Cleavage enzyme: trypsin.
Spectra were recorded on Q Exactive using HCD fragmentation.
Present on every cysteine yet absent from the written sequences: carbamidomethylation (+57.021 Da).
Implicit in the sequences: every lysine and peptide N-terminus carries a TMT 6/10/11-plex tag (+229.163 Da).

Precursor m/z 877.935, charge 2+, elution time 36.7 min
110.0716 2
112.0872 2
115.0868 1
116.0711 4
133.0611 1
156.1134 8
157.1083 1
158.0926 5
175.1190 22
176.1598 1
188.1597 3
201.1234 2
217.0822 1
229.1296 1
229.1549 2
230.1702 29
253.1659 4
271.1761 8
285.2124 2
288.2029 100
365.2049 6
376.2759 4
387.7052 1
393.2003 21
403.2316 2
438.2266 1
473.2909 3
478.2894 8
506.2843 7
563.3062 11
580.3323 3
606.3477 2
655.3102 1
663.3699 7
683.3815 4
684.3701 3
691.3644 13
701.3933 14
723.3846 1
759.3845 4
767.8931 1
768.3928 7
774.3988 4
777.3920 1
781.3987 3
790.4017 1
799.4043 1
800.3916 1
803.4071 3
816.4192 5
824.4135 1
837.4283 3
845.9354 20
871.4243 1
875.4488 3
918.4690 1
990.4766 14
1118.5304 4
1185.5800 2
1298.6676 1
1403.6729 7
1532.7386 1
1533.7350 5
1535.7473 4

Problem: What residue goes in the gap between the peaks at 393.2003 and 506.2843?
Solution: The step is 113.0840; leucine or isoleucine (L/I) has residue mass 113.0841 and matches it.

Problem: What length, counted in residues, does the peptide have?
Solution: 13 residues.

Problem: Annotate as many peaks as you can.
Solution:
175.1190: y1 +R
288.2029: y2 +L
403.2316: y3 +D
701.3933: y6 +QVA
816.4192: y7 +D
393.2003: b1 +M[Dioxidation]
506.2843: b2 +L
563.3062: b3 +G
691.3644: b4 +Q
157.1083: y1-H2O
158.0926: y1-NH3
271.1761: y2-NH3
683.3815: y6-H2O
684.3701: y6-NH3
1185.5800: y11-CH4SO
1298.6676: y12-CH4SO
774.3988: b5-CH4SO
875.4488: b6-CH4SO
990.4766: b7-CH4SO
1118.5304: b8-CH4SO
1403.6729: b11-CH4SO
365.2049: a1
478.2894: a2
663.3699: a4
845.9354: p-CH4SO++
217.0822: internal TD
112.0872: immonium R-NH3
230.1702: whole tag

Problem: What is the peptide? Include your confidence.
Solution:
  M[Dioxidation]LGQM[Oxidation]TDQVADLR - 90%

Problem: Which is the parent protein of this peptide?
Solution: Vinculin (Vcl, Q64727), residues 327 to 339.